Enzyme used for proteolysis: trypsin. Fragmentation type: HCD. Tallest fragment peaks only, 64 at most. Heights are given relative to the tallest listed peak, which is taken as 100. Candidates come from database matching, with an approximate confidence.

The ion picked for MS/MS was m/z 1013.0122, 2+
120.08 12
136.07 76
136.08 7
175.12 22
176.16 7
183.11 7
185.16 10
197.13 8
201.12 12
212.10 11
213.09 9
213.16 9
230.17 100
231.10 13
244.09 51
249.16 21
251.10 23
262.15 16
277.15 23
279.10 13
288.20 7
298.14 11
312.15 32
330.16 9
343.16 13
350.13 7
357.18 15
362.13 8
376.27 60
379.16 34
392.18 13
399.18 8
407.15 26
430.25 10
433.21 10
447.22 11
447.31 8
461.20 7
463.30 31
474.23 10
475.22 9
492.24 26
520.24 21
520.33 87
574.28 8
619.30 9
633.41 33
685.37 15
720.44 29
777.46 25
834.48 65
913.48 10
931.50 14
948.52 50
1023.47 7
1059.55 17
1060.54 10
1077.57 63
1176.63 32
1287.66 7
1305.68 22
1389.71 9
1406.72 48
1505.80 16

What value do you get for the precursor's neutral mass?
The m/z less the proton mass (1.00728), all multiplied by 2, is 2024.010 Da.

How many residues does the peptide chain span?
The peptide has 18 residues.

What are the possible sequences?
GADYLVTEVENGGSLGSK(tmt) 99%

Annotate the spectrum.
230.17 -> tag ion; 520.33 -> y3; 136.07 -> imm Y; 834.48 -> y7; 1077.57 -> y9; 376.27 -> y1; 244.09 -> b3; 948.52 -> y8; 1406.72 -> y12; 379.16 -> a4; 633.41 -> y4; 1176.63 -> y10; 312.15 -> internal-VTE-H2O; 463.30 -> y2; 720.44 -> y5; 492.24 -> a5; 407.15 -> b4; 777.46 -> y6; 277.15 -> internal-YL; 251.10 -> internal-DY-CO; 1305.68 -> y11; 520.24 -> b5; 249.16 -> internal-YL-CO; 1059.55 -> y9-H2O; 1505.80 -> y13; 931.50 -> y8-NH3; 392.18 -> internal-DYL; 231.10 -> internal-TE; 279.10 -> internal-DY; 343.16 -> internal-VEN; 201.12 -> internal-VT; 185.16 -> internal-LV-CO; 1060.54 -> y9-NH3; 619.30 -> b6; 1389.71 -> y12-NH3; 330.16 -> internal-VTE; 213.16 -> internal-LV; 213.09 -> internal-TE-H2O; 183.11 -> internal-VT-H2O; 350.13 -> internal-ADY; 1287.66 -> y11-H2O

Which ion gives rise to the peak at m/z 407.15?
That's b4 at m/z 407.15, in other words the first 4 residues (GADY), charge 1+.